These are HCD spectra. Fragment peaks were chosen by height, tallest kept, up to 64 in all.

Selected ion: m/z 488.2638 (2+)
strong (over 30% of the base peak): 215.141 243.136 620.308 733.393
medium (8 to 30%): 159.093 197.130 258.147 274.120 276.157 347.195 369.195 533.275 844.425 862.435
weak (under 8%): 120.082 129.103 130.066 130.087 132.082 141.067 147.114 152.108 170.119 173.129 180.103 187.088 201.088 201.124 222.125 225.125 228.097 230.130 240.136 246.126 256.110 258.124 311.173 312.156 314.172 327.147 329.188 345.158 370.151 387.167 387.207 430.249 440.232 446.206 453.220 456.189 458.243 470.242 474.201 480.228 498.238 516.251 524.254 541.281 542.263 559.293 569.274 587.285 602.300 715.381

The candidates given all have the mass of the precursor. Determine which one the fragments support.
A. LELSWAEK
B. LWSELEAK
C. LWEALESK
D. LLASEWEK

Answer: A, LELSWAEK.

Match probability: 0.99
Annotation: y(1)-H2O = 129.103, y(1)-NH3 = 130.087, y(1) = 147.114, imm. W = 159.093, internal LS-CO = 173.129, internal AE = 201.088, internal LS = 201.124, a(2) = 215.141, b(2)-H2O = 225.125, internal WA-CO = 230.130, b(2) = 243.136, internal SW-CO = 246.126, internal SW-H2O = 256.110, internal WA = 258.124, y(2)-H2O = 258.147, internal SW = 274.120, y(2) = 276.157, internal SWA-H2O = 327.147, y(3)-H2O = 329.188, internal SWA = 345.158, y(3) = 347.195, internal LSW-H2O = 369.195, internal WAE = 387.167, internal LSW = 387.207, internal LSWA = 458.243, internal SWAE = 474.201, y(4)-NH3 = 516.251, y(4) = 533.275, y(5)-H2O = 602.300, y(5) = 620.308, y(6)-H2O = 715.381, y(6) = 733.393, y(7)-H2O = 844.425, y(7) = 862.435